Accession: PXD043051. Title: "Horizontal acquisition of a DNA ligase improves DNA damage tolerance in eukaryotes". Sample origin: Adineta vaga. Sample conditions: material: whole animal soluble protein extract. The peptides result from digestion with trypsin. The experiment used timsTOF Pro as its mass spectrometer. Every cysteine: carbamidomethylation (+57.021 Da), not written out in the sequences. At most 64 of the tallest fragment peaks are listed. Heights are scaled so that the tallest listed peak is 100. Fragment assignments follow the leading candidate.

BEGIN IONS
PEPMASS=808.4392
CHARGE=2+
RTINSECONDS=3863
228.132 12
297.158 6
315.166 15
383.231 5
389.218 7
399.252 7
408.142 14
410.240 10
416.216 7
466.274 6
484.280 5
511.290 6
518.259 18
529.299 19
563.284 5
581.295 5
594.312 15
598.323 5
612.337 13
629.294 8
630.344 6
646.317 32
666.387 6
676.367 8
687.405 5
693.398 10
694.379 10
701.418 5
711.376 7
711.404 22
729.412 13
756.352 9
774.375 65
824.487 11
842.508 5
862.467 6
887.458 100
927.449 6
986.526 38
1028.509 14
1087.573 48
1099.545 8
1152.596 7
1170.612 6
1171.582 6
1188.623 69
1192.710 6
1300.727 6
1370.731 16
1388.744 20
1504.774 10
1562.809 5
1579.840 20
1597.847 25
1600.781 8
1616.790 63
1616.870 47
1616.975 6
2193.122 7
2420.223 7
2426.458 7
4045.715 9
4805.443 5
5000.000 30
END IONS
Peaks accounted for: y3 = 389.218, y4 = 518.259, y5 = 646.317, y6 = 774.375, y7 = 887.458, y8 = 986.526, y9 = 1087.573, y10 = 1188.623, y12 = 1388.744, b2 = 228.132, b3 = 315.166, b5 = 529.299, b6 = 630.344, b7 = 729.412, y5-NH3 = 629.294, y10-H2O = 1170.612, y12-H2O = 1370.731, b3-H2O = 297.158, b4-H2O = 410.240, b5-H2O = 511.290, b6-H2O = 612.337, b7-H2O = 711.404, b8-H2O = 824.487, a7 = 701.418, int NSLT = 416.216
Proposed sequence: LNSLTTVLQQEVDR
Reliability: high, 99%
PTMs: none; Mass error: +3.8 ppm; Bond coverage: 10 of 13; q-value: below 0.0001; Precursor neutral mass: 1614.864 Da; Order not shown by the fragments: L1-N2, V12-R14